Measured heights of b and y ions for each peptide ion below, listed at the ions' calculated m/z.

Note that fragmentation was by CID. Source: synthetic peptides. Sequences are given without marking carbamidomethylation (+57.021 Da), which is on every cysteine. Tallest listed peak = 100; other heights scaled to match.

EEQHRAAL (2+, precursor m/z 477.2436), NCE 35
203.139 4 y2
259.092 3 b2
274.176 4 y3
284.172 4 y5++
340.659 7 b5++
348.201 12 y6++
376.178 17 b6++
387.151 3 b3
411.696 100 b7++
412.722 11 y7++
430.277 27 y4
524.210 5 b4
567.336 32 y5
680.311 5 b5
695.395 18 y6
751.348 4 b6
822.385 3 b7

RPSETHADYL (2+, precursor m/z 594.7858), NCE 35
254.161 4 b2
295.165 9 y2
341.193 4 b3
354.675 11 b6++
390.193 11 b7++
424.693 2 y7++
447.707 92 b8++
470.236 7 b4
481.229 2 y4
516.735 1 y9++
529.239 100 b9++
571.283 8 b5
618.288 2 y5
708.342 15 b6
719.336 3 y6
779.379 12 b7
894.406 13 b8
935.411 2 y8
1032.463 2 y9

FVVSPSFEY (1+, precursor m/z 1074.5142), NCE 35
346.213 1 b3
433.245 4 b4
458.192 3 y3
530.297 5 b5
545.224 1 y4
617.329 4 b6
642.277 100 y5
729.309 60 y6
764.398 19 b7
828.377 11 y7
893.440 47 b8

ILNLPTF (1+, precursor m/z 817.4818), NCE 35
267.134 4 y2
341.218 63 b3
364.187 100 y3
454.302 99 b4
477.271 16 y4
551.355 13 b5
591.314 12 y5
652.403 44 b6
704.398 13 y6

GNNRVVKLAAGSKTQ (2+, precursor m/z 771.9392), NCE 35
248.124 1 y2
376.219 4 y3
384.727 1 b7++
441.269 1 b8++
442.216 7 b4
463.251 2 y4
476.788 1 b9++
501.801 2 y10++
520.273 12 y5
541.284 5 b5
584.333 6 b12++
591.310 11 y6
629.385 4 y12++
640.353 29 b6
648.381 100 b13++
662.347 17 y7
686.407 3 y13++
698.905 52 b14++
743.428 2 y14++
881.532 21 b8
903.526 8 y9
952.569 25 b9
1002.594 3 y10
1023.606 23 b10
1080.627 8 b11
1101.663 2 y11
1167.659 7 b12
1295.754 3 b13
1396.802 42 b14